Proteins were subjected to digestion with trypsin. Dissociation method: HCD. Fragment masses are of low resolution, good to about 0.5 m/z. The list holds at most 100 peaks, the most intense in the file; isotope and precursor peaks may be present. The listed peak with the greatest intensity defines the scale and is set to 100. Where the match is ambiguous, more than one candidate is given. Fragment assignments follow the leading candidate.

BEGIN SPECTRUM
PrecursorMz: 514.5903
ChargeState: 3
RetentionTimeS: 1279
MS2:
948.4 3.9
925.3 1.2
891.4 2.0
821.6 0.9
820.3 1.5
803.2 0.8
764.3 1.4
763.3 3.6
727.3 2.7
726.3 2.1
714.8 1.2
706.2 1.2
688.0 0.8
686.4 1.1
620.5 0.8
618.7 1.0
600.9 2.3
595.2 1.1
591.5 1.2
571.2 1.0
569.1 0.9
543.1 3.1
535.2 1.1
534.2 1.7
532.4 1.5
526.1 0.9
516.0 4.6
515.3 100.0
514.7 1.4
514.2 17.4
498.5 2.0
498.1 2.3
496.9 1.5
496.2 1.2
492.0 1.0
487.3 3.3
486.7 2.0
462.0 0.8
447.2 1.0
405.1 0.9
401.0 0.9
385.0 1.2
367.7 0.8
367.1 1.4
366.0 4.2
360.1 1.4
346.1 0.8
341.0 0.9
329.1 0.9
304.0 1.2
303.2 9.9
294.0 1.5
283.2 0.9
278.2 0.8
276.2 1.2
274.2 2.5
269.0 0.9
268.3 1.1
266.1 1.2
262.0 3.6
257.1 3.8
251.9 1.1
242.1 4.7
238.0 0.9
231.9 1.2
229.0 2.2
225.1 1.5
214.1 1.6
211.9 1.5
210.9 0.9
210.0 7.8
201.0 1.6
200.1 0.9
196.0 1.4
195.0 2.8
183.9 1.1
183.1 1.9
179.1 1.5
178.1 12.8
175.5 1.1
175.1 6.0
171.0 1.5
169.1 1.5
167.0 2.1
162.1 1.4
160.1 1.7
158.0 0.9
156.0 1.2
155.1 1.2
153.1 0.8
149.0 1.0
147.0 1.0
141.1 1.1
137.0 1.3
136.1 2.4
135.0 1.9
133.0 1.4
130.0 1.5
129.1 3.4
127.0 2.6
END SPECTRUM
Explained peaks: y_1-NH3 = 158.0, y_1 = 175.1, a_2 = 201.0, y_3++ = 210.0, b_2 = 229.0, y_2 = 303.2, b_8++ = 498.1, y_8++ = 543.1, y_9++ = 600.9, b_10++ = 620.5, y_11++ = 714.8, y_6 = 763.3, y_6 M+1 = 764.3, y_7 = 891.4
Candidate: LDLDH(cam)KSEEDKR (confidence 55%); else LDLDHKSE(cam)EDKR (confidence 10%); else LDLDHK(cam)SEEDKR (confidence 10%); else LDLDHKSEED(cam)KR (confidence 5%); else none of these (confidence 20%)